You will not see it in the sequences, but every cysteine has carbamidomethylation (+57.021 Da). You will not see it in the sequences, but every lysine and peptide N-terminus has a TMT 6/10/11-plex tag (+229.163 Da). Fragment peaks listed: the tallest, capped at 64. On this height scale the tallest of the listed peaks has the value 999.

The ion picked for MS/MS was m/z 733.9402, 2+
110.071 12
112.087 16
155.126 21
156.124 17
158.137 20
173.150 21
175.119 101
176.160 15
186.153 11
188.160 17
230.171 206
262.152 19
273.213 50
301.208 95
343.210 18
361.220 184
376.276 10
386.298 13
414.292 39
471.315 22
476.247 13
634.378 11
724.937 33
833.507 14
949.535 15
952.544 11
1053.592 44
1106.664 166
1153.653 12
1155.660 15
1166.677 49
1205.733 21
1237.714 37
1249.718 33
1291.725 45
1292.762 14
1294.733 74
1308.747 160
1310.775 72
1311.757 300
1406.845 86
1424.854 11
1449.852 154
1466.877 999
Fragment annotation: 175.119 [y(1) +R]; 262.152 [y(2) +S]; 361.220 [y(3) +V]; 476.247 [y(4) +D]; 833.507 [y(5) +K]; 1053.592 [y(7) +GY]; 1166.677 [y(8) +L]; 301.208 [b(1) +A]; 414.292 [b(2) +L]; 471.315 [b(3) +G]; 634.378 [b(4) +Y]; 1106.664 [b(6) +KD]; 1205.733 [b(7) +V]; 1292.762 [b(8) +S]; 343.210 [y(3)-H2O]; 273.213 [a(1)]; 386.298 [a(2)]; 724.937 [p-H2O++]; 1466.877 [p]; 112.087 [immonium R-NH3]; 230.171 [tag ion]
Assignment: ALGYKDVSR
Chance of being right: 99%
Share of listed intensity explained: 65% | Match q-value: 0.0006 | Protein's organism: Homo sapiens | Neutral mass: 1465.866 Da | Order not shown by the fragments: none

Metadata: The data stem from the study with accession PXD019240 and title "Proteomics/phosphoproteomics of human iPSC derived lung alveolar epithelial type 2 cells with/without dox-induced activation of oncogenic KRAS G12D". Sample species: Homo sapiens. Sample conditions: strain: iPSC line with NKX2-1 GFP and SFTPC tdTomato reporters; material: iPSC-derived alveolar epithelial type 2 cells; genotype: doxycycline-inducible KRAS G12D in AAVS1; extract: whole proteome; tmt mix: doxycycline vs vehicle. Enzymatic digestion was performed using trypsin. Source instrument: Q Exactive HF-X. Fragments with a clear isotope pattern were recalculated as singly charged ions.